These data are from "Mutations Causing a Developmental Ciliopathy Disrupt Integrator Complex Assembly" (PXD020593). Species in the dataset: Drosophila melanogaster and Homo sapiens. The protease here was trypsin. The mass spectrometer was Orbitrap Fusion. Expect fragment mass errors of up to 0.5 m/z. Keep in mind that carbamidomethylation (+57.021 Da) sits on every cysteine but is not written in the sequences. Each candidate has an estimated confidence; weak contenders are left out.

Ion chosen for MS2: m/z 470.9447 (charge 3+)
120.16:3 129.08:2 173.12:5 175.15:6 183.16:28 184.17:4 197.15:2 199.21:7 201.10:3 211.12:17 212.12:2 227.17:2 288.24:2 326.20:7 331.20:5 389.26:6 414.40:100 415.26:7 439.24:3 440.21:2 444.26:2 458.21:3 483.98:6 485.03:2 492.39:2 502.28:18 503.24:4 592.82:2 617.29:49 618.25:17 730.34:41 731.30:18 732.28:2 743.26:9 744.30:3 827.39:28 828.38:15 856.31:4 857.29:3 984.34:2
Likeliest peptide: KLDTPLADILPSK
Estimated confidence: 0.90
Other possibilities: n/a
Chemical formula: C64H111N15O20; Precursor error: -0.5 ppm; Cleavages seen: 4 of 12; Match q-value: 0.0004; Measured neutral mass: 1409.812 Da; Residues whose order the peaks leave open: K1-T4, A7-L10, P11-K13
Fragment annotation: 129.08 is y1-H2O, 331.20 is y3, 458.21 is b4, 743.26 is y7, 744.30 is y7 isotope, 856.31 is y8, 857.29 is y8 isotope